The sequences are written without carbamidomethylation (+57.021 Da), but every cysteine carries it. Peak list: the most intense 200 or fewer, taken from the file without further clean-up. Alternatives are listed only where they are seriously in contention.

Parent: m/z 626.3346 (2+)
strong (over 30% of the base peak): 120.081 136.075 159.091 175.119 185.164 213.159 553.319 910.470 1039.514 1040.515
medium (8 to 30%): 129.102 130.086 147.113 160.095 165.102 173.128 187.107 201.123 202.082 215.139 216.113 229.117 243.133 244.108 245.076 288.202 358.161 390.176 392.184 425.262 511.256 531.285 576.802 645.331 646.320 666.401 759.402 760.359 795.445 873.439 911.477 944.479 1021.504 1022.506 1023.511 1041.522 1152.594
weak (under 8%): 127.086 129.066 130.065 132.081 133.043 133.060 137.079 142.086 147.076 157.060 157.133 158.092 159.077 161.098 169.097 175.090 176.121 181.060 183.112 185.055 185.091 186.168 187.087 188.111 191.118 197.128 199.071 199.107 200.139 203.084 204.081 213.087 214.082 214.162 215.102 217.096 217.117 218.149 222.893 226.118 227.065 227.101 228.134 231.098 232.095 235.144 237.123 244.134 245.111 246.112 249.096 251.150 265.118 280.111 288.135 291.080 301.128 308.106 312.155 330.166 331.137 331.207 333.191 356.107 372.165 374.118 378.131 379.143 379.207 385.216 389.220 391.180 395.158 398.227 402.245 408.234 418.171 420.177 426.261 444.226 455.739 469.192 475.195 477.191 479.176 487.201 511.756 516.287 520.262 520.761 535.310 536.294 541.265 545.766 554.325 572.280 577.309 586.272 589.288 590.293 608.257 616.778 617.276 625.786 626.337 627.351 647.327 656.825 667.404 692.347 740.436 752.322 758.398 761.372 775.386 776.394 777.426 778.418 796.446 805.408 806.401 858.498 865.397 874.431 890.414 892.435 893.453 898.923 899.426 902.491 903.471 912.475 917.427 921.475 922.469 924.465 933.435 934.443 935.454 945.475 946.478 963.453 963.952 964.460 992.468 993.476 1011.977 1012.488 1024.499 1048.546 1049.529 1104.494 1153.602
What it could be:
  VLEDEIQHLR [99%]
Mods: none; Formula: C54H90N16O18; Precursor error: -5.8 ppm; Protein's organism: Mus musculus; Neutral mass: 1250.655 Da; Residues whose order the peaks leave open: none
Peak annotations:
175.119  y1 +R
288.202  y2 +L
425.262  y3 +H
553.319  y4 +Q
666.401  y5 +I
795.445  y6 +E
398.227  y6 2+
910.470  y7 +D
455.739  y7 2+
1039.514  y8 +E
520.262  y8 2+
1152.594  y9 +L
576.802  y9 2+
213.159  b2 +VL
586.272  b5 +EDE
158.092  y1-NH3
408.234  y3-NH3
535.310  y4-H2O
536.294  y4-NH3
778.418  y6-NH3
389.220  y6-H2O 2+
893.453  y7-NH3
1021.504  y8-H2O
511.256  y8-H2O 2+
185.164  a2
626.337  prec 2+
215.139  internal-LE-CO
227.065  internal-ED-H2O
243.133  internal-LE
245.076  internal-ED
251.150  internal-HL
356.107  internal-EDE-H2O
358.161  internal-LED
374.118  internal-EDE
379.207  internal-IQH
487.201  internal-LEDE
176.121  y1 13C
186.168  a2 13C
214.162  b2 13C
244.134  internal-LE 13C
426.261  y3 13C
511.756  y8-H2O 2+ 13C
520.761  y8 2+ 13C
554.325  y4 13C
577.309  y9 2+ 13C
667.404  y5 13C
796.446  y6 13C
911.477  y7 13C
912.475  y7 13C2
1022.506  y8-H2O 13C
1023.511  y8-H2O 13C2
1040.515  y8 13C
1041.522  y8 13C2
1153.602  y9 13C
Probable co-eluting peptide: VETYLNENLR/2 at m/z 625.82, with b2 229.117, b3 330.166, y3 402.245, y4 531.285, y5 645.331, y7 921.475

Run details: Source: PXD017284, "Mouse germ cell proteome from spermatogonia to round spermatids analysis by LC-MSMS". Sample from Mus musculus. Conditions of this sample: material: male germ cells; time: round spermatids; fraction: fraction 1. Peptides were produced with trypsin as the protease. Acquisition details: instrument Q Exactive HF, fragmentation HCD.